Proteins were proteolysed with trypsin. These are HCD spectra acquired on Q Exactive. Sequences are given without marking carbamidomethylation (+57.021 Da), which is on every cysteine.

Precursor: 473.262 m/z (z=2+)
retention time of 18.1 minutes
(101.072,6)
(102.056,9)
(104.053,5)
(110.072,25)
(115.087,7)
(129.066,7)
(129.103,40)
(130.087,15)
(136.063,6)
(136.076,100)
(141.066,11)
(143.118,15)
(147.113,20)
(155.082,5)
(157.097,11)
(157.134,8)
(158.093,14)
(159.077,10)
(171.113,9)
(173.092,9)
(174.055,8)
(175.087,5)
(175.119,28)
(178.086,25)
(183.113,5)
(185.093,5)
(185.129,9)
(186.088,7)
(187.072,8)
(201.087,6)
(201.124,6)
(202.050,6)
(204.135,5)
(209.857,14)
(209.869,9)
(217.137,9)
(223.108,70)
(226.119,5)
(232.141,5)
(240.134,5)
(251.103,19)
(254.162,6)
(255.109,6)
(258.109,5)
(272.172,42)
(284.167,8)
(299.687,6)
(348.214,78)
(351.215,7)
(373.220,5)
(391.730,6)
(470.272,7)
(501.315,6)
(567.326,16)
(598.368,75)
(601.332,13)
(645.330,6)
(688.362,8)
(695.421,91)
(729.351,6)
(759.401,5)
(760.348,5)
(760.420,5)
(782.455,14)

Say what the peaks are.
y1: 147.113
y4: 501.315
y5: 598.368
y5++: 299.687
y6: 695.421
y6++: 348.214
y7: 782.455
y7++: 391.730
b2: 251.103
y1-H2O: 129.103
y1-NH3: 130.087
a2: 223.108
internal-SP-CO: 157.097
internal-SP: 185.093
internal-PR: 254.162
internal-PPR: 351.215
Imm-Y: 136.076

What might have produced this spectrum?
YSPPRPTK (98%)

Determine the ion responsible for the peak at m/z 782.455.
mz=782.455; ion=y7; description=the last 7 residues (SPPRPTK), charge 1+

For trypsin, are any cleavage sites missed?
No missed sites.

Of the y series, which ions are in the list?
y1, y4, y5, y6 and y7.

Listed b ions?
b2.